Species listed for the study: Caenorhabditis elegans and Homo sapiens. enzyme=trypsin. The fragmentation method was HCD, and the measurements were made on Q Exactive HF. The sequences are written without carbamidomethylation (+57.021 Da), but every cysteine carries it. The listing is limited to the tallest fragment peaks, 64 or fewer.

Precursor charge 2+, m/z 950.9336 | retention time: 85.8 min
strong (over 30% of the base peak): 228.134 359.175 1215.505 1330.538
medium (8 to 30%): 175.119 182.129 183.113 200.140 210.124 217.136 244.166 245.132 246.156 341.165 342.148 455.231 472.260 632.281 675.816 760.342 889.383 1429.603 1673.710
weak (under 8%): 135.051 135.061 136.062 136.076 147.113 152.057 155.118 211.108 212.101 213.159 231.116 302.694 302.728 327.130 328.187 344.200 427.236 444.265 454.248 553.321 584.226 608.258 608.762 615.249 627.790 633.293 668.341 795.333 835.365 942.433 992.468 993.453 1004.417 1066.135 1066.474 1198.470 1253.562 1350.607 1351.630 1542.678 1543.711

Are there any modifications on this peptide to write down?
No, nothing to report.

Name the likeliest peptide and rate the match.
QVMLVDPNDEQPCEAR - very high, 99%

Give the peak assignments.
175.119 y1, 246.156 y2, 632.281 y5, 760.342 y6, 889.383 y7, 1004.417 y8, 1215.505 y10, 608.258 y10^2, 1330.538 y11, 1429.603 y12, 1542.678 y13, 1673.710 y14, 228.134 b2, 359.175 b3, 472.260 b4, 615.249 y5-NH3, 1198.470 y10-NH3, 210.124 b2-H2O, 211.108 b2-NH3, 341.165 b3-H2O, 342.148 b3-NH3, 454.248 b4-H2O, 455.231 b4-NH3, 553.321 b5-H2O, 668.341 b6-H2O, 200.140 a2, 444.265 a4, 212.101 internal-PN, 213.159 internal-LV, 217.136 internal-ML-CO, 231.116 internal-VM, 245.132 internal-ML, 327.130 internal-DPN, 328.187 internal-LVD, 344.200 internal-VML, 608.762 y10^2 13C

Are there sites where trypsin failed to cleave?
It has none.

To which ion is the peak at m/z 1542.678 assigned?
The peak at m/z 1542.678 is the ion y13, which here means the last 13 residues (LVDPNDEQPCEAR), charge 1+.

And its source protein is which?
Large ribosomal subunit protein uL24m (mrpl-24, P91353, Caenorhabditis elegans), residues 177 to 192.